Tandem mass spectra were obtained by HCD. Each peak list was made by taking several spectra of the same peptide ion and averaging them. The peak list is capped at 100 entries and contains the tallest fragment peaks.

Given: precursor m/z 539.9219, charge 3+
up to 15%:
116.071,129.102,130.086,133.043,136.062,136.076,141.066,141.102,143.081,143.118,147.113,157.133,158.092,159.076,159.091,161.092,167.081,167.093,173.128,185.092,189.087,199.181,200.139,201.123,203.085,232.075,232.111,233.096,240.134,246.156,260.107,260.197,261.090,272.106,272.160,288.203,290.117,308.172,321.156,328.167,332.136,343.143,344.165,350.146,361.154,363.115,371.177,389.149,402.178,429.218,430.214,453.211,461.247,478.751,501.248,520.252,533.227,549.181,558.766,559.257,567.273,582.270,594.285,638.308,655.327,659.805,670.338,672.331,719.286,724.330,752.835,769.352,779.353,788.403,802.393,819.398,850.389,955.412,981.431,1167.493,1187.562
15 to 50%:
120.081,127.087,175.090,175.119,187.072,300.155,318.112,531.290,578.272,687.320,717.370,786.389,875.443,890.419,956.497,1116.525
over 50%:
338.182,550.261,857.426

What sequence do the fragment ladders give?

The neutral mass of the precursor (m/z 539.9219, 3+) is 1616.744 Da.

Reading the y ions from the C-terminus, with water plus a proton (19.018) as the start:
y1 175.119: +156.101 = R
y2 338.182: +163.063 = Y
y3 453.211: +115.029 = D
y4 550.261: +97.050 = P
y5 687.320: +137.059 = H
y6 786.389: +99.069 = V
y7 857.426: +71.037 = A
y8 956.497: +99.071 = V
y(n) 1116.525: +160.028 = possibly C + G (order not shown)
y(n) 1187.562: +71.037 = A
Between the last y ion and the whole peptide (MH+): 430.19 = residues not identified by this step

What the steps support is <gap 430.19>A<gap 160.028>VAVHPDYR; they leave the rest open.

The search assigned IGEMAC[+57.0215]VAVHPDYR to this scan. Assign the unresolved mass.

430.19 = IGEM (calculated 430.189)
160.028 = C[+57.0215] (calculated 160.031)
The peptide's calculated mass is 1616.744 Da.

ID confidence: 0.99
Peak identities: 338.182 -> y(2); 857.426 -> y(7); 550.261 -> y(4); 687.320 -> y(5); 786.389 -> y(6); 956.497 -> y(8); 175.090 -> internal-MA-CO; 175.119 -> y(1); 1116.525 -> y(9); 300.155 -> b(3); 318.112 -> internal-GEM; 187.072 -> internal-GE; 203.085 -> internal-MA; 594.285 -> y(10)++; 143.118 -> a(2); 558.766 -> y(9)++; 232.075 -> internal-AC[+57.0215]; 752.835 -> y(13)++; 1187.562 -> y(10); 133.043 -> imm. C(cam); 363.115 -> internal-MAC[+57.0215]; 232.111 -> internal-C[+57.0215]V-CO; 389.149 -> internal-GEMA; 429.218 -> y(7)++; 659.805 -> y(11)++; 402.178 -> internal-AC[+57.0215]VA; 478.751 -> y(8)++; 159.076 -> internal-GE-CO; 136.076 -> imm. Y; 344.165 -> y(5)++; 260.107 -> internal-C[+57.0215]V; 453.211 -> y(3); 233.096 -> internal-EM-CO; 261.090 -> internal-EM; 350.146 -> internal-HPD; 308.172 -> internal-AVH; 272.160 -> a(3); 158.092 -> y(1)-NH3; 430.214 -> internal-C[+57.0215]VAV; 724.330 -> y(12)++; 321.156 -> y(2)-NH3